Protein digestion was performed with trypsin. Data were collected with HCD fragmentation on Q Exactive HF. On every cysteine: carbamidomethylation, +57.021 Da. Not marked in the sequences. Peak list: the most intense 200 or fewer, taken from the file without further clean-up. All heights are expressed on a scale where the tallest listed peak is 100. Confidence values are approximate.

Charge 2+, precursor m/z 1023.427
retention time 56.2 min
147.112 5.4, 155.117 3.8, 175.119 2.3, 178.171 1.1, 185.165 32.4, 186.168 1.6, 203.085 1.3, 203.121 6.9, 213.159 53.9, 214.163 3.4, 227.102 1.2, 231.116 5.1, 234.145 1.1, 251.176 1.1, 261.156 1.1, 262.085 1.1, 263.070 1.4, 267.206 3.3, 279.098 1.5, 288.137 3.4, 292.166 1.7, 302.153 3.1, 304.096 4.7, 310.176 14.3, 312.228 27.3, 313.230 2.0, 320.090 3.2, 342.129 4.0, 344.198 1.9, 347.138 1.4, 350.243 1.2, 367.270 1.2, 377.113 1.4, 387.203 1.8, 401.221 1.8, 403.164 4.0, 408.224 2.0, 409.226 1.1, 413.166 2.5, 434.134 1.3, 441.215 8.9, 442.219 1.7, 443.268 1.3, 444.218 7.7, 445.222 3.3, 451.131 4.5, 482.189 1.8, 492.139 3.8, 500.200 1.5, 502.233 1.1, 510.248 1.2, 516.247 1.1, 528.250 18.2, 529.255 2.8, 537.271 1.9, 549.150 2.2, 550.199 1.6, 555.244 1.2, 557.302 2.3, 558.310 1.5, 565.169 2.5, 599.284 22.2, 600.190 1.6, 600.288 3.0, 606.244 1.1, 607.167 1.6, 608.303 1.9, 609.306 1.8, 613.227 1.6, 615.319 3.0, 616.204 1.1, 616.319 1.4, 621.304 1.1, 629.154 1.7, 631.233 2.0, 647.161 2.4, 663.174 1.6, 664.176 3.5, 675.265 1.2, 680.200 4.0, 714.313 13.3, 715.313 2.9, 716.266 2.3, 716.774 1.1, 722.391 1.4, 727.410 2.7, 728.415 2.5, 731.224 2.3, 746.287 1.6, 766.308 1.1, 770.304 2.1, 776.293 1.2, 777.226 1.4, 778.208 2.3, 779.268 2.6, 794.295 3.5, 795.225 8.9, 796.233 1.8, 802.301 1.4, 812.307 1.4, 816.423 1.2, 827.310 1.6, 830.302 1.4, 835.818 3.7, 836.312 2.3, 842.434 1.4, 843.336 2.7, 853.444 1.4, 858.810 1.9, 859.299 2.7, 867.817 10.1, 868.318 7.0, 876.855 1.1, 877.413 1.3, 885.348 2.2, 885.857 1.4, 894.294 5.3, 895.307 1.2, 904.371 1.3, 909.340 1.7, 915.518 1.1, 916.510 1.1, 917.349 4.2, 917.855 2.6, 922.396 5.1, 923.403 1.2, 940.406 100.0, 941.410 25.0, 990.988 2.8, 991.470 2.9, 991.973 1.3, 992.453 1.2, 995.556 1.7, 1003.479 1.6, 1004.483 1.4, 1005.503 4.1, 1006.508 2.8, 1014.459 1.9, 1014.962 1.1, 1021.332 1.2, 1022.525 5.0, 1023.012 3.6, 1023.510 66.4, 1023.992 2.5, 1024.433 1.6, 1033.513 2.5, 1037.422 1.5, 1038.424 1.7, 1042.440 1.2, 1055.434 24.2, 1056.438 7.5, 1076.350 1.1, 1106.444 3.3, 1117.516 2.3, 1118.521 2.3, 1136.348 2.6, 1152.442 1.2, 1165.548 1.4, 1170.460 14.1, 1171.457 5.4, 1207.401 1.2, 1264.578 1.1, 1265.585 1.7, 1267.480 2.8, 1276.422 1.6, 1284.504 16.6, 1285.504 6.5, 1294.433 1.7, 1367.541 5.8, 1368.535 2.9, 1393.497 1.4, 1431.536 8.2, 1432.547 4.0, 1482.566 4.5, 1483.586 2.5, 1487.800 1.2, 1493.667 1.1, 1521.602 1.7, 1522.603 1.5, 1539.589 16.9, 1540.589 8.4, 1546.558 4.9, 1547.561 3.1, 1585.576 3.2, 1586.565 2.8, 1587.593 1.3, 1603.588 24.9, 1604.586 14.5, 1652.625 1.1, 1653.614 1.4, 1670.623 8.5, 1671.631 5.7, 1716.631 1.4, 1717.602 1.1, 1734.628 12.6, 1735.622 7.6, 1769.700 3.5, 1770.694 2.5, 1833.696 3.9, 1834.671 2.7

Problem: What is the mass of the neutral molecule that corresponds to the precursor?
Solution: With 1.00728 as the proton mass, (m/z − 1.00728) × 2 = 2044.839 Da.

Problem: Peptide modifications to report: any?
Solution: Yes - oxidation on M7.

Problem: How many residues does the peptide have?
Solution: It contains 18 residues.

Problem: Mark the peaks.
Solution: y1 +K (147.112), y2 +Y (310.176), y3 +M (441.215), y4 +S (528.250), y5 +A (599.284), y6 +D (714.313), y8 +PE (940.406), y9 +D (1055.434), y10 +D (1170.460), y11 +N (1284.504), y12 +M(ox) (1431.536), y12^2 (716.266), y13 +D (1546.558), y14 +G (1603.588), y14^2 (802.301), y15 +M (1734.628), y15^2 (867.817), y16 +V (1833.696), y16^2 (917.349), b2 +VI (213.159), b3 +V (312.228), b4 +M (443.268), b6 +GD (615.319), b10 (1106.444), y2-H2O (292.166), y8-H2O (922.396), y9-H2O (1037.422), y10-H2O (1152.442), y11-NH3 (1267.480), y12-CH4SO (1367.541), y13-CH4SO (1482.566), y14-CH4SO (1539.589), y14-H2O (1585.576), y15-CH4SO (1670.623), y15-NH3 (1717.602), y15-CH4SO^2 (835.818), y15-H2O^2 (858.810), y15-NH3^2 (859.299), y16-CH4SO (1769.700), y16-CH4SO^2 (885.348), a2 (185.165), internal VM-CO (203.121), internal PE (227.102), internal VM (231.116), internal M(ox)N (262.085), internal DM(ox) (263.070), internal VMG (288.137), internal MGD (304.096), internal GDM(ox) (320.090), internal DPE (342.129), internal IVM (344.198), internal DM(ox)N (377.113), internal IVMG (401.221), internal VMGD (403.164), internal PEDA (413.166), internal GDM(ox)N (434.134), internal MGDM(ox) (451.131), internal DM(ox)ND (492.139), internal PEDAS (500.200), a2 13C (186.168), b2 13C (214.163), b3 13C (313.230), y3 13C (442.219), y4 13C (529.255), y5 13C (600.288), b6 13C (616.319), y6 13C (715.313), y12^2 13C (716.774), y15^2 13C (868.318), y16-CH4SO^2 13C (885.857), y16^2 13C (917.855), y8-H2O 13C (923.403), y8 13C (941.410), y9-H2O 13C (1038.424), y9 13C (1056.438), y10 13C (1171.457), y11 13C (1285.504), y12-CH4SO 13C (1368.535), y12 13C (1432.547), y14-CH4SO 13C (1540.589), y13 13C (1547.561), y14 13C (1604.586), y15-CH4SO 13C (1671.631), y15 13C (1735.622), y16-CH4SO 13C (1770.694)

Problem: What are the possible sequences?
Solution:
  VIVMGDM(ox)NDDPEDASMYK (prob. 99%)